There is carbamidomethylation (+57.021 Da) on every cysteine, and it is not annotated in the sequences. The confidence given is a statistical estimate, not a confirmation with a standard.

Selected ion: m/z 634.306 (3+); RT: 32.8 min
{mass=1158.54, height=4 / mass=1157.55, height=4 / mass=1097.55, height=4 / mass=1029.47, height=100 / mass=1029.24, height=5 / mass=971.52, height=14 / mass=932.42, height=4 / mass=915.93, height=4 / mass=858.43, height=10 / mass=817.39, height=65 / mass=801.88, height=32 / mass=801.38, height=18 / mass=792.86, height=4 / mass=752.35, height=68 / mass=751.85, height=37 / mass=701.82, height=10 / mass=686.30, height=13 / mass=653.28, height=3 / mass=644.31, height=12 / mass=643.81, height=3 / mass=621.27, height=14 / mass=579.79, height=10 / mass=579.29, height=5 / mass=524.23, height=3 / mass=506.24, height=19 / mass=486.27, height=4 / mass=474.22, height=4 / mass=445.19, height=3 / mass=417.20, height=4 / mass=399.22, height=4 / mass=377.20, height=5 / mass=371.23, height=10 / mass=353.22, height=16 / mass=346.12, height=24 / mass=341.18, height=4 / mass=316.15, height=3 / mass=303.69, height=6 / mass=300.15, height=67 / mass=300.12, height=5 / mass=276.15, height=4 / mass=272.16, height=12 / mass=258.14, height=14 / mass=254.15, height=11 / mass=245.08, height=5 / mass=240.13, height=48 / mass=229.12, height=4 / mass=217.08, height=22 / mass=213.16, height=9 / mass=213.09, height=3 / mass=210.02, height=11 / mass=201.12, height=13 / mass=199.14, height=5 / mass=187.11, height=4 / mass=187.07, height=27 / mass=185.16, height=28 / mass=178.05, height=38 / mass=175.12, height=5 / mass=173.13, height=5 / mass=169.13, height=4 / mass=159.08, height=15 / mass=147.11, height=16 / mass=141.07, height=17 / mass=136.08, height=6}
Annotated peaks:
y1 +K: 147.11
y2 +E: 276.15
y3 +T: 377.20
y4 +E: 506.24
y5 +D: 621.27
y7 +PV: 817.39
y8 +D: 932.42
y9 +P: 1029.47
y10(2+) +K: 579.29
y11(2+) +E: 643.81
y13(2+) +TD: 751.85
y14(2+) +V: 801.38
b2 +AD: 187.07
b3 +L: 300.15
b4 +V: 399.22
y2-H2O: 258.14
y14-NH3(2+): 792.86
a2: 159.08
a3: 272.16
a4: 371.23
internal-VT-CO: 173.13
internal-LV-CO: 185.16
internal-VT: 201.12
internal-PD: 213.09
internal-LV: 213.16
internal-TD: 217.08
internal-DL: 229.12
internal-DE: 245.08
internal-VTD: 316.15
internal-KPD: 341.18
internal-TDE: 346.12
internal-VTDE: 445.19
internal-TDEK: 474.22
internal-PDPVD: 524.23
internal-PDPVDE: 653.28
y13(2+) 13C: 752.35
y14(2+) 13C: 801.88
ID: ADLVTDEKPDPVDETEK (0.99)
Theoretical neutral mass: 1899.8949 Da | Explained intensity: 71% | Bonds covered: 13 of 16 | From protein: Chromosome segregation-related protein (RAM_07990, A0A9R0NT11) | Taxon: Amycolatopsis mediterranei | Neutral mass: 1899.896 Da | Order taken from the database: A1-D2, T5-D6, P11-V12

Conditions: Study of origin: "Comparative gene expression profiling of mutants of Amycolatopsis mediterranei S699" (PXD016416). Sample origin: Amycolatopsis mediterranei S699. For digestion, trypsin was used. Measurements were performed with Q Exactive as the instrument.